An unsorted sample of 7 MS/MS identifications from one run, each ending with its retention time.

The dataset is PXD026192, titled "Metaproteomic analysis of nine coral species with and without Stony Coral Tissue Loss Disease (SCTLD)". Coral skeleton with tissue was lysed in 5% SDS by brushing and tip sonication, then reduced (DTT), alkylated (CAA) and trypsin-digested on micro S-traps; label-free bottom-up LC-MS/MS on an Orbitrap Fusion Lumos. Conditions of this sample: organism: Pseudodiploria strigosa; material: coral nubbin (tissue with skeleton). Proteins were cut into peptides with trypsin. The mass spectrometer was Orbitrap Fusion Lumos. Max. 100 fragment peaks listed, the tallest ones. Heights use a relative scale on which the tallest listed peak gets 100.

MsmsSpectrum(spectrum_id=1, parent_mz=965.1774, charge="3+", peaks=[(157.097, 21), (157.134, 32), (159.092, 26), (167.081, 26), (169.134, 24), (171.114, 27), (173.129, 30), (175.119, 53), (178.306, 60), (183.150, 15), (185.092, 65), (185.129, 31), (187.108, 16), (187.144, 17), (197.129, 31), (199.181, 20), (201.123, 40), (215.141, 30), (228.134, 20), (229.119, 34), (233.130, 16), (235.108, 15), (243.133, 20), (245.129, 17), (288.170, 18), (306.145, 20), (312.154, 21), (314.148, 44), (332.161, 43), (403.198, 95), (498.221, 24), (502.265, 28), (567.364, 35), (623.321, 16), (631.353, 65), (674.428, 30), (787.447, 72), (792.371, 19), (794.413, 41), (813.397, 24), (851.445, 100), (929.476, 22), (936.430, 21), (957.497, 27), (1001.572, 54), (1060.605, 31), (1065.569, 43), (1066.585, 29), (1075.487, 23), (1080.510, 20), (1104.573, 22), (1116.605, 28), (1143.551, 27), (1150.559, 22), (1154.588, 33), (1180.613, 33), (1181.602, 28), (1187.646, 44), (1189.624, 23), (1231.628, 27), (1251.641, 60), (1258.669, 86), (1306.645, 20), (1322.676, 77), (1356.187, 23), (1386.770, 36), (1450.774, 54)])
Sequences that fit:
* IAPSFAVESIEDALKAADTIGYPVM[Oxidation]IR, probability 0.99
Labelled peaks: {"y7": 851.445, "int(APSF)": 403.198, "y12": 1322.676, "y7-CH4SO": 787.447, "y5": 631.353, "y11": 1251.641, "y13": 1450.774, "y9-CH4SO": 1001.572, "y1": 175.119, "y11-CH4SO": 1187.646, "int(PSF-H2O)": 314.148, "int(PSF)": 332.161, "y9": 1065.569, "y6": 794.413, "y13-CH4SO": 1386.770, "y5-CH4SO": 567.364, "y10": 1180.613, "a2": 157.134, "b2": 185.129, "int(PSFAV)": 502.265, "y10-CH4SO": 1116.605, "y22(2+)": 1189.624, "y20(2+)": 1104.573, "y24(2+)": 1306.645, "int(SFA)": 306.145}
Elution time: 73.3 minutes

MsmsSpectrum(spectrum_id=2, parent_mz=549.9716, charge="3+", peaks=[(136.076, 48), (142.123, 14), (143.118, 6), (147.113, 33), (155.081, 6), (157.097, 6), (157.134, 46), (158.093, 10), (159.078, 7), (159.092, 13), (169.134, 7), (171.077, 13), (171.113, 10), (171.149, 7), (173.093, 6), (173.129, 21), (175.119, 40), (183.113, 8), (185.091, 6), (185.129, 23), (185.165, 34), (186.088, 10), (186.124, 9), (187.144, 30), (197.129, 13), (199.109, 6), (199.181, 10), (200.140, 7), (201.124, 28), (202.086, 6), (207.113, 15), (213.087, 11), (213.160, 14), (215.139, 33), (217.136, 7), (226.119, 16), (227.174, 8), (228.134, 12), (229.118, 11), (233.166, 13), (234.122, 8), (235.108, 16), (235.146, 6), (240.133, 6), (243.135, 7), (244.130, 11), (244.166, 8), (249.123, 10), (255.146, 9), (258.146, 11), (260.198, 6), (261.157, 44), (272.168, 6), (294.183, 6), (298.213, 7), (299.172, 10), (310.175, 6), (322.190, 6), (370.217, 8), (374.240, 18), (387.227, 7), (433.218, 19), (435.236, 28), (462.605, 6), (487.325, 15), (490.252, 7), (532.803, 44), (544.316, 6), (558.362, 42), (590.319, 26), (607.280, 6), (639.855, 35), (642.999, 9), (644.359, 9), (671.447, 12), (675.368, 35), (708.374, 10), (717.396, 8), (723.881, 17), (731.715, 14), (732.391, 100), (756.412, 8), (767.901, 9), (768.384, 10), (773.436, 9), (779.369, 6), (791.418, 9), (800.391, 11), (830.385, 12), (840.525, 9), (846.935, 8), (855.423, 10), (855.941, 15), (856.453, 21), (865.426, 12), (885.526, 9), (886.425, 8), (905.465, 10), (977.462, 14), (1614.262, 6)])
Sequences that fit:
* AINAVDYKPTRPFR, probability 0.99
Labelled peaks: {"y12(2+)": 732.391, "immonium Y": 136.076, "a2": 157.134, "y8(2+)": 532.803, "y1": 175.119, "y10(2+)": 639.855, "y11(2+)": 675.368, "y9(2+)": 590.319, "b2": 185.129, "y12-NH3(2+)": 723.881, "b3": 299.172, "y1-NH3": 158.093, "y6": 773.436, "y6-NH3": 756.412, "y6(2+)": 387.227, "y2": 322.190}
Elution time: 48.3 minutes

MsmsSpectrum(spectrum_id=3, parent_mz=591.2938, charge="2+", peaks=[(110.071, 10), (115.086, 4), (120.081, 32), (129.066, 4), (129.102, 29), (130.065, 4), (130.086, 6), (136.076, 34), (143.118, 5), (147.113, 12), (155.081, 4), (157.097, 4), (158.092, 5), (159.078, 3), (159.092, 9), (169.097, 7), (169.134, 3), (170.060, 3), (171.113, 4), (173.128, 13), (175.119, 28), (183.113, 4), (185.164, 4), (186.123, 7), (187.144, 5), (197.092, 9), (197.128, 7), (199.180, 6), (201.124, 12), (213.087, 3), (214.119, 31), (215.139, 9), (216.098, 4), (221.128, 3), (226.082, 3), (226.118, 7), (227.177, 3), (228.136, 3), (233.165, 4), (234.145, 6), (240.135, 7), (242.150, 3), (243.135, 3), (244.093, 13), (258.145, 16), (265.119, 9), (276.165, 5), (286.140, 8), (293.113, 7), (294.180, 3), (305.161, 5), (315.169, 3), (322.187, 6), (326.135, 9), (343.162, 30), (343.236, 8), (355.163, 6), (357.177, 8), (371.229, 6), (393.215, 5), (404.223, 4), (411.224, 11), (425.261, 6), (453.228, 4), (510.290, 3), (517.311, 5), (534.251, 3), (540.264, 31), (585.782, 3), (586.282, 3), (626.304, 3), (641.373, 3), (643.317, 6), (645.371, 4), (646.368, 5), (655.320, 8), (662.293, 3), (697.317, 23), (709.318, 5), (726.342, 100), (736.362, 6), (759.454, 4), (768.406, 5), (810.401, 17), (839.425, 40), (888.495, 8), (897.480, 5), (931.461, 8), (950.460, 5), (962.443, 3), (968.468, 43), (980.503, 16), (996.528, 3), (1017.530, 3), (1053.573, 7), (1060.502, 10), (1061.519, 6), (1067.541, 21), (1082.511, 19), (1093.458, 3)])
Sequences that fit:
* VNEIWSMFR, probability 0.99
Labelled peaks: {"y5": 726.342, "y7": 968.468, "y6": 839.425, "immonium F": 120.081, "y4": 540.264, "b2": 214.119, "b3": 343.162, "y1": 175.119, "y8": 1082.511, "int(NE)": 244.093, "b3-NH3": 326.135, "b2-NH3": 197.092, "immonium W": 159.092, "int(EI-CO)": 215.139, "int(NEI)": 357.177, "a2": 186.123, "y5-NH3(2+)": 355.163, "y2": 322.187, "y2-NH3": 305.161, "y5-NH3": 709.318, "y1-NH3": 158.092, "y7-H2O": 950.460, "y3": 453.228, "int(NE-CO)": 216.098, "int(EI)": 243.135, "int(NE-H2O)": 226.082, "a3": 315.169}
Elution time: 55.7 minutes

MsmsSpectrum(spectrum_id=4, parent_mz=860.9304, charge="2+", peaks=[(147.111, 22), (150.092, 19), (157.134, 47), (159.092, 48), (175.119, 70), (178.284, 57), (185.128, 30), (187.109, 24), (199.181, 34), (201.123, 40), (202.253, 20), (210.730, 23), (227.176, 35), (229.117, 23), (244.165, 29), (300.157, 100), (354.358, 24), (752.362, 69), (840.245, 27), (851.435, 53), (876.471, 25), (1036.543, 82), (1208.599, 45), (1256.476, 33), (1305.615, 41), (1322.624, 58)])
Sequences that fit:
* AIDVNGDGKVGLDEYR, probability 0.99
Labelled peaks: {"b3": 300.157, "y9": 1036.543, "y1": 175.119, "y6": 752.362, "y12": 1322.624, "y7": 851.435, "a2": 157.134, "y11": 1208.599, "y12-NH3": 1305.615, "int(ID-CO)": 201.123, "b2": 185.128, "int(ID)": 229.117}
Elution time: 78.7 minutes

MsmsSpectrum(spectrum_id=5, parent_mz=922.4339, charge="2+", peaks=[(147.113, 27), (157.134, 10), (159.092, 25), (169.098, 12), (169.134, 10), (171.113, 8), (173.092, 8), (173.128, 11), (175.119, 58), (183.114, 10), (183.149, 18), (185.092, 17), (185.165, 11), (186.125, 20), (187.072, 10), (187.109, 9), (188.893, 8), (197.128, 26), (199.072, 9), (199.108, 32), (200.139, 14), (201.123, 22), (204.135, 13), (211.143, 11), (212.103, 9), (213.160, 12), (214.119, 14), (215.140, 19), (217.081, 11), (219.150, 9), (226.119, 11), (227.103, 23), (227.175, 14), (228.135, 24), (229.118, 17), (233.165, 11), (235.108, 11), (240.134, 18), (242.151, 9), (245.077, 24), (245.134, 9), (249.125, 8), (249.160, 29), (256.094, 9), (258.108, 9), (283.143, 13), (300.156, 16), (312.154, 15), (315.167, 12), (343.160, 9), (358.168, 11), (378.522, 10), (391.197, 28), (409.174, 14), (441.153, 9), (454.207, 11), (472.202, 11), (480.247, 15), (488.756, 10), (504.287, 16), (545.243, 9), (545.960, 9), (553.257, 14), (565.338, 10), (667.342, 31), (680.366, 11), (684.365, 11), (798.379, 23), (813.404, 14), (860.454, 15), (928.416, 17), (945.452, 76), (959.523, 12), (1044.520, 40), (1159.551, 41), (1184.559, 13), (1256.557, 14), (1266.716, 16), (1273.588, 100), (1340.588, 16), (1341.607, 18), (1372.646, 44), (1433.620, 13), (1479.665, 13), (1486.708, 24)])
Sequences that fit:
* EDLNVNDVFMYLSER, probability 0.99
Labelled peaks: {"y10": 1273.588, "y7": 945.452, "y1": 175.119, "y11": 1372.646, "y9": 1159.551, "y8": 1044.520, "y5": 667.342, "y3": 391.197, "y12": 1486.708, "b2": 245.077, "y6": 798.379, "y7-NH3": 928.416, "b11": 1340.588, "y4": 504.287, "b5-H2O": 553.257, "y10-NH3": 1256.557, "b4": 472.202, "a2": 217.081, "b3": 358.168, "int(DLN)": 343.160}
Elution time: 67.8 minutes

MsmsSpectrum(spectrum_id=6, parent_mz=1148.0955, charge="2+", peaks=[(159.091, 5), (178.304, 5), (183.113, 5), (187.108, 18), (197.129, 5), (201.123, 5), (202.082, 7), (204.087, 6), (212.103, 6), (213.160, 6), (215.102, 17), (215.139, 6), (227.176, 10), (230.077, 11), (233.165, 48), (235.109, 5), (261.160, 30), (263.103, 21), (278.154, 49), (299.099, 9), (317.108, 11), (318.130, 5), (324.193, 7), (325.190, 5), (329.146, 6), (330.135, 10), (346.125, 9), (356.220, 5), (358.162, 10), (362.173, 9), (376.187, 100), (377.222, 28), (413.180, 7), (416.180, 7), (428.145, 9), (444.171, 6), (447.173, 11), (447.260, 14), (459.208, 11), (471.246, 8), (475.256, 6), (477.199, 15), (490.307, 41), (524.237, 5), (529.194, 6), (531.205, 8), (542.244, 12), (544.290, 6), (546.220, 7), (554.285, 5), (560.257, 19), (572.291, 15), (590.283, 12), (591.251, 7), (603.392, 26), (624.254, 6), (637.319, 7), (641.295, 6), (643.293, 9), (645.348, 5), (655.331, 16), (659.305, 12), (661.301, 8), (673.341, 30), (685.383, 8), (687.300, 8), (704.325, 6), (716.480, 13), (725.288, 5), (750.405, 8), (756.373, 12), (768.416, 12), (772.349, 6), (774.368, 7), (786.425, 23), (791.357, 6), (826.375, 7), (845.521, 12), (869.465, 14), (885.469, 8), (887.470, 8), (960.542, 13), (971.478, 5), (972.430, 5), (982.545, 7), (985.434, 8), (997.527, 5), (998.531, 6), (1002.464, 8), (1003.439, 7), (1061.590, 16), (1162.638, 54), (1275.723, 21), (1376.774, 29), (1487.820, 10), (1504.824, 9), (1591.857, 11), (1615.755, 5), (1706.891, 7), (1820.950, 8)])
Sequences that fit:
* IFDVDNSQTITTDELLLVMK, probability 0.99
Labelled peaks: {"b3": 376.187, "y10": 1162.638, "y2": 278.154, "a2": 233.165, "y4": 490.307, "b2": 261.160, "y12": 1376.774, "y3": 377.222, "y5": 603.392, "y11": 1275.723, "int(FD)": 263.103, "int(DV-CO)": 187.108, "int(DV)": 215.102, "y9": 1061.590, "int(FDVD)": 477.199, "a4": 447.260, "y8": 960.542, "y6": 716.480, "b5": 590.283, "y7": 845.521, "int(DNS)": 317.108, "int(TDEL)": 459.208, "int(DN)": 230.077, "y14": 1591.857, "int(TTDE)": 447.173, "int(DEL)": 358.162, "int(LL)": 227.176, "int(FDV)": 362.173, "int(DNS-H2O)": 299.099, "y13": 1504.824, "int(TDE)": 346.125, "y16": 1820.950, "int(DELL)": 471.246, "b6-NH3": 687.300, "b9-NH3": 1003.439, "int(VDNS)": 416.180, "int(NS)": 202.082, "int(VDN)": 329.146, "int(LV)": 213.160, "int(DVDN)": 444.171, "b6": 704.325, "b7": 791.357, "b4": 475.256, "int(TI)": 215.139, "int(ELL)": 356.220, "int(FD-CO)": 235.109, "int(TI-H2O)": 197.129, "int(TTD)": 318.130}
Elution time: 68.3 minutes

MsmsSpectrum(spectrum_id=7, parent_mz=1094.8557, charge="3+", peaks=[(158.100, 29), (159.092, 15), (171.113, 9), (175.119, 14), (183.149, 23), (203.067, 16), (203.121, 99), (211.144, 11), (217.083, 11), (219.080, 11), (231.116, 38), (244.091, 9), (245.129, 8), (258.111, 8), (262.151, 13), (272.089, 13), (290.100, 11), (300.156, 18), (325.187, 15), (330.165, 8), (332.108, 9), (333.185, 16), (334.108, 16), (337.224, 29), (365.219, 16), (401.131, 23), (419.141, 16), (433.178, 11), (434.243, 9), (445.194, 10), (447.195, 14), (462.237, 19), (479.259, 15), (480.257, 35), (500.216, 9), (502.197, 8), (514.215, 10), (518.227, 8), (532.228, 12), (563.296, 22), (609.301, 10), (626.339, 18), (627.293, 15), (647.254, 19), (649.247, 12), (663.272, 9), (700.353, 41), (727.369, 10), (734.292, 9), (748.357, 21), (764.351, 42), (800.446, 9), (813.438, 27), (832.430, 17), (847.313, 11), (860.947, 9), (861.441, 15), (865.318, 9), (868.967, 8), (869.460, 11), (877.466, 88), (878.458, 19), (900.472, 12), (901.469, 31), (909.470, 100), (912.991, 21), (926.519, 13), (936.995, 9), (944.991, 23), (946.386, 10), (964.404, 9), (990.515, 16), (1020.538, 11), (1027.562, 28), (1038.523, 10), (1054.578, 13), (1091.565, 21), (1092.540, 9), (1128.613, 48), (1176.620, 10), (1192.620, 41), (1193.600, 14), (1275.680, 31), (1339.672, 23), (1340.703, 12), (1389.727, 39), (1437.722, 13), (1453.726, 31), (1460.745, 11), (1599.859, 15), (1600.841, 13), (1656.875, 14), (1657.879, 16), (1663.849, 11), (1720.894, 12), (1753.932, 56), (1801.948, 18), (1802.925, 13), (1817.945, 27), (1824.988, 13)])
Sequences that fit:
* MVSDSELDSMLADAPGPINFTTLLHM[Oxidation]FASR, probability 0.99
Labelled peaks: {"y16(2+)": 909.470, "a2": 203.121, "y16-CH4SO": 1753.932, "y10-CH4SO": 1128.613, "y6": 764.351, "y10": 1192.620, "y6-CH4SO": 700.353, "y12-CH4SO": 1389.727, "b2": 231.116, "y4": 480.257, "y12": 1453.726, "y11-CH4SO": 1275.680, "y9-CH4SO": 1027.562, "y7-CH4SO": 813.438, "y16": 1817.945, "y17(2+)": 944.991, "y11": 1339.672, "y5-CH4SO": 563.296, "y9": 1091.565, "y17-CH4SO(2+)": 912.991, "int(LAD)": 300.156, "y14(2+)": 832.430, "int(SDSE)": 419.141, "int(DSM)": 334.108, "y8": 990.515, "int(PGPI)": 365.219, "y3": 333.185, "y5": 627.293, "int(PGPIN)": 479.259, "int(PIN)": 325.187, "y14-CH4SO": 1599.859, "int(LDSM)": 447.195, "y1": 175.119, "y8-CH4SO": 926.519, "y2": 262.151, "int(SDS-H2O)": 272.089, "y15": 1720.894, "y16-H2O(2+)": 900.472, "b6": 649.247, "y14": 1663.849, "int(SDS)": 290.100, "b4": 433.178, "b9-H2O": 946.386, "y12(2+)": 727.369, "int(DSEL)": 445.194, "y15(2+)": 860.947, "b9": 964.404, "int(DSE)": 332.108, "b5-H2O": 502.197, "int(SEL)": 330.165, "int(ADA)": 258.111}
Elution time: 72.9 minutes